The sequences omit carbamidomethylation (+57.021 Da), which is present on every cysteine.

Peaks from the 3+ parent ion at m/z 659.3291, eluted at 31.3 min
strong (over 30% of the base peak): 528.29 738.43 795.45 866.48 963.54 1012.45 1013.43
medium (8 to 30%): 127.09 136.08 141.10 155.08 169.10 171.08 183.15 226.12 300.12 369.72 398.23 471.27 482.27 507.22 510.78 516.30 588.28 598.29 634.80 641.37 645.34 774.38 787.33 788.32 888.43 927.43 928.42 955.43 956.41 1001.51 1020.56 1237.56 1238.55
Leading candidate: N(deam)GDRGETGPAGPAGPIGPAGAR
Reliability: unlikely
Not ruled out: NGDRGETGPAGPAGPIGPAGAR as its M+1 isotope (unlikely)
Observed mass: 1974.965 Da
Labelled peaks, assuming the first: internal GP-CO = 127.09 | internal PA-CO = 141.10 | internal GP = 155.08 | internal PA = 169.10 | internal GPA = 226.12 | y8^2 = 369.72 | y9^2 = 398.23 | y5 = 471.27 | y11^2 = 482.27 | b11^2 = 507.22 | y12^2 = 510.78 | y6 = 528.29 | y7 = 641.37 | y8 = 738.43 | b8 = 788.32 | y9 = 795.45 | y10 = 866.48 | a10 = 928.42 | b10 = 956.41 | y11 = 963.54 | b11 = 1013.43 | y12 = 1020.56 | b14 = 1238.55

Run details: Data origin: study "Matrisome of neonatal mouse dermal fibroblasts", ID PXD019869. The sample under study is from Mus musculus. Sample conditions: material: extracellular matrix deposited by neonatal dermal fibroblasts; genotype: Spag17 heterozygous; extract: decellularized matrix, urea solubilized, deglycosylated, Lys-C/trypsin digest. The protease used was trypsin. MS used: LTQ Orbitrap Velos.